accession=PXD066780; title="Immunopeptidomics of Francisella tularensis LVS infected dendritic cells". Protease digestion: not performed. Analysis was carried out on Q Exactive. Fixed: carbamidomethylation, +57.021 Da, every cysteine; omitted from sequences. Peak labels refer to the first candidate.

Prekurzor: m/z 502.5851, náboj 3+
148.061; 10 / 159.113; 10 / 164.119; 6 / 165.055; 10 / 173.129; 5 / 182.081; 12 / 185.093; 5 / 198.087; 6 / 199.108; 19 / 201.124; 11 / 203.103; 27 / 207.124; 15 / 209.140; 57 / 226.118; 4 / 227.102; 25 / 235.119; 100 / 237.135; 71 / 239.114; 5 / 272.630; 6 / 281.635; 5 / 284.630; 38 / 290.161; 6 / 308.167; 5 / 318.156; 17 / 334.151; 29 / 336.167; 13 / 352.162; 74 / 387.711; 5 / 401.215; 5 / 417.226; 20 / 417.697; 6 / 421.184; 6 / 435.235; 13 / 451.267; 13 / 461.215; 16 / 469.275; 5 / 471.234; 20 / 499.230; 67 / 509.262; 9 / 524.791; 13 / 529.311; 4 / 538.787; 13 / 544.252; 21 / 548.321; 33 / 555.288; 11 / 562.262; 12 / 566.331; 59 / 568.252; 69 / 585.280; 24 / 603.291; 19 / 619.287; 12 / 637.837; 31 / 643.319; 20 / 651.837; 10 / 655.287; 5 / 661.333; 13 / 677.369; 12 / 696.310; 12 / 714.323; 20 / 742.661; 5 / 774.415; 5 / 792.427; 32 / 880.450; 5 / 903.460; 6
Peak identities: y4 at 469.275, y5 at 566.331, y7 at 792.427, b2 at 237.135, b3 at 352.162, b4 at 499.230, b6 at 714.323, y4-H2O at 451.267, y5-H2O at 548.321, y6-H2O at 677.369, y7-H2O at 774.415, y7-H2O(2+) at 387.711, y8-NH3 at 903.460, b3-H2O at 334.151, b5-H2O at 568.252, b5-H2O(2+) at 284.630, b6-H2O at 696.310, a2 at 209.140, a4 at 471.234, int TV-CO at 173.129, int PE-CO at 199.108, int TV at 201.124, int PH-CO at 207.124, int QP at 226.118, int PE at 227.102, int PH at 235.119, int HT at 239.114, int PHT-H2O at 318.156, int PHT at 336.167, int PHTV at 435.235, int PEPH at 461.215, int PEPHT at 562.262, int PEPHTV at 661.333
Putative peptide: HVDFSQPEPHTVL, near certain
PTMs: none | Share of listed intensity explained: 72% | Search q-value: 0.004 | From protein: Semaphorin-7A (Sema7a, Q9QUR8) | Taxon: Mus musculus | Neutral mass: 1504.733 Da